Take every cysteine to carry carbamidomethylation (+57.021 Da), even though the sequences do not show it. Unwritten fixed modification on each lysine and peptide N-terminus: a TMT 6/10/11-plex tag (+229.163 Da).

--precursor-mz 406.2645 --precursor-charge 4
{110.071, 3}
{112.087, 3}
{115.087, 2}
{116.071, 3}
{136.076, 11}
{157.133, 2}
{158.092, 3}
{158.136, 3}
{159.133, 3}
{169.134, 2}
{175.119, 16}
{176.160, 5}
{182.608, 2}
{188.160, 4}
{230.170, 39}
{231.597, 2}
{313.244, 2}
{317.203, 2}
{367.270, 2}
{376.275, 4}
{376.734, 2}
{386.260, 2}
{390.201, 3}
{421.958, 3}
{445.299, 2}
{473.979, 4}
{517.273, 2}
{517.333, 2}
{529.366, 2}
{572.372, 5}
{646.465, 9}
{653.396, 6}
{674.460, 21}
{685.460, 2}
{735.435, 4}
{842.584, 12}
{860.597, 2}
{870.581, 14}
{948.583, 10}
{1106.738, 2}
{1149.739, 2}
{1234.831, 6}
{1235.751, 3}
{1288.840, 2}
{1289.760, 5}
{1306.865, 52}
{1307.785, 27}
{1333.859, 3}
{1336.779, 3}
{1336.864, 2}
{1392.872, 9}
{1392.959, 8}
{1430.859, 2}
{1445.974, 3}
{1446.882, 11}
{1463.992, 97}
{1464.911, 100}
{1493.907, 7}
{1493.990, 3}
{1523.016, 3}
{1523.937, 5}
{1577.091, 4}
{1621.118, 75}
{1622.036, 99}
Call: SKPVYGKR
Certainty: fairly high, 90%
Theoretical neutral mass: 1621.0284 Da
Mass error: +0.3 ppm
Share of listed intensity explained: 33%
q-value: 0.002
Protein: Kynurenine--oxoglutarate transaminase 3 (KYAT3, Q6YP21)
Protein positions: 180-187
Species: Homo sapiens
Annotation: immonium R-17 112.087 | immonium Y 136.076 | y1-17 158.092 | y1 175.119 | cleaved tag 230.170 | b1 317.203 | y4^2 376.734 | b3^2 386.260 | y3-17 572.372 | a2 646.465 | b2 674.460 | y4-17 735.435 | a4 842.584 | b4 870.581 | y6 948.583 | precursor 1622.036

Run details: Sample species: Homo sapiens. Experimental condition: strain: SPC2 induced pluripotent stem cell line; material: iPSC-derived alveolar epithelial type 2 cells; time: day 113 of differentiation; medium: CK+DCI medium, 3D Matrigel alveolospheres. Digested with trypsin. The mass spectrometer was Q Exactive HF-X. Peaks come from MaxQuant's processed lists, in which most multiply charged fragments are given as 1+.